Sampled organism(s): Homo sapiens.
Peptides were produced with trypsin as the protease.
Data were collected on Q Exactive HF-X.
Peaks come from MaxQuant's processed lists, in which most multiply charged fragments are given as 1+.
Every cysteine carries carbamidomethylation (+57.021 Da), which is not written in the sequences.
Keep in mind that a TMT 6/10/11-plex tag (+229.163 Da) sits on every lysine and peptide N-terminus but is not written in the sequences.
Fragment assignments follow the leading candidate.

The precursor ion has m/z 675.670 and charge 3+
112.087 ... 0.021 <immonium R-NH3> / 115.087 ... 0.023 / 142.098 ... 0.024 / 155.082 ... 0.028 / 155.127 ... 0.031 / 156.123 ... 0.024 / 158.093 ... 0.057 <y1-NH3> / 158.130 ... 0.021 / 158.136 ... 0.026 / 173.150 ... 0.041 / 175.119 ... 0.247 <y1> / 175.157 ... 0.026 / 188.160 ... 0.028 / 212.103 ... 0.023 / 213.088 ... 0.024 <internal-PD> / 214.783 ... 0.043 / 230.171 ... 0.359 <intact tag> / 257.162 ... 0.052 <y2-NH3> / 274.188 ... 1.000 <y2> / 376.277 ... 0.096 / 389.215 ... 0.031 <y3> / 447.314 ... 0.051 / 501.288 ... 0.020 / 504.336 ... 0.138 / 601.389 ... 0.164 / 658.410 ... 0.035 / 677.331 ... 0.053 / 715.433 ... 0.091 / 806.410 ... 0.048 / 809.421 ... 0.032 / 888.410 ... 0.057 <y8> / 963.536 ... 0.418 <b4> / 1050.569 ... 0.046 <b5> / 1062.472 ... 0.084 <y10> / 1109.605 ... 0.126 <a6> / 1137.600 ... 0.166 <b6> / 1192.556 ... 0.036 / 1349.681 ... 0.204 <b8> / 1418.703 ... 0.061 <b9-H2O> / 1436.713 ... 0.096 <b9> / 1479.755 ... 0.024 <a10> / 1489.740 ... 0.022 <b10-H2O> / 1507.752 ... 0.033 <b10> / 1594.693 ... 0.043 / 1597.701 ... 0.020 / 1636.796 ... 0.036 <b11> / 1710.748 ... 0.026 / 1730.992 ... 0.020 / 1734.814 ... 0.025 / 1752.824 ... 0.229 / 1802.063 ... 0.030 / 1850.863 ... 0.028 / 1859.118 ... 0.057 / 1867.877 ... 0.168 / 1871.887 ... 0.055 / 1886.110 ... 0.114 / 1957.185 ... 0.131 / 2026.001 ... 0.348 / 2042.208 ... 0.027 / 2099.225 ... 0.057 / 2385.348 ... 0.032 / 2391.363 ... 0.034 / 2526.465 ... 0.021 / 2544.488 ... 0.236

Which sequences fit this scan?
TKCDSSPDSAEDVR
Certainty: 0.99

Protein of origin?
Alpha-2-HS-glycoprotein (AHSG, P12763, Bos taurus), residues 130 to 143.

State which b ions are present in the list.
b4, b5, b6, b8, b9, b10 and b11.

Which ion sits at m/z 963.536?
The ion b4 accounts for m/z 963.536: the first 4 residues (TKCD), charge 1+.